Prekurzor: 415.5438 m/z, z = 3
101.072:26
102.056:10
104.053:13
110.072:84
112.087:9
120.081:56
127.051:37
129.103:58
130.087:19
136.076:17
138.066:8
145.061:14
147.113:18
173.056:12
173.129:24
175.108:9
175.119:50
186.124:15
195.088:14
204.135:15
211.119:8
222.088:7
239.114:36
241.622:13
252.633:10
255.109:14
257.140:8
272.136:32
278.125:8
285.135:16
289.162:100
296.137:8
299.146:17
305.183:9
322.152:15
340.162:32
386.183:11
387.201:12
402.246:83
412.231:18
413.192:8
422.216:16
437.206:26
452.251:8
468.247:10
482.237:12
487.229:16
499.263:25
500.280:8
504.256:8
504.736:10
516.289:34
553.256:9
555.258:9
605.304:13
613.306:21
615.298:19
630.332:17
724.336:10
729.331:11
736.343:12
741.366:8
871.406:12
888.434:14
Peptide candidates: {"TTHFQNNLNR": "95%"}
Molecular formula: C52H81N19O17 | Monoisotopic mass: 1243.6058 Da | Error: +3.0 ppm | Explained intensity: 57% | Backbone bonds with an ion: 7 of 9 | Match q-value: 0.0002 | Protein: Endothelin-converting enzyme homolog isoform X1 (LOC116305239, A0A6P8IYD3) | Precursor neutral mass: 1243.610 Da | Order taken from the database: T1-H3
Assigned peaks: 101.072 = imm. Q | 110.072 = imm. H | 112.087 = imm. R-NH3 | 120.081 = imm. F | 175.108 = a2 | 175.119 = y1 | 211.119 = int TH-CO | 239.114 = int TH | 257.140 = int HF-CO | 272.136 = y2-NH3 | 285.135 = int HF | 289.162 = y2 | 299.146 = b5-H2O^2 | 322.152 = b3-H2O | 340.162 = b3 | 386.183 = int THF | 402.246 = y3 | 413.192 = int HFQ | 487.229 = b4 | 499.263 = y4-NH3 | 516.289 = y4 | 613.306 = y5-NH3 | 630.332 = y5 | 729.331 = b6 | 741.366 = y6-NH3 | 888.434 = y7-NH3

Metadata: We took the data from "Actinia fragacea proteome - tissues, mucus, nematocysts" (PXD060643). Material from Actinia fragacea was analysed. The sample: extract: SDT buffer protein extract, trypsin digest. The digesting enzyme was trypsin. Acquisition: HCD on Q Exactive HF.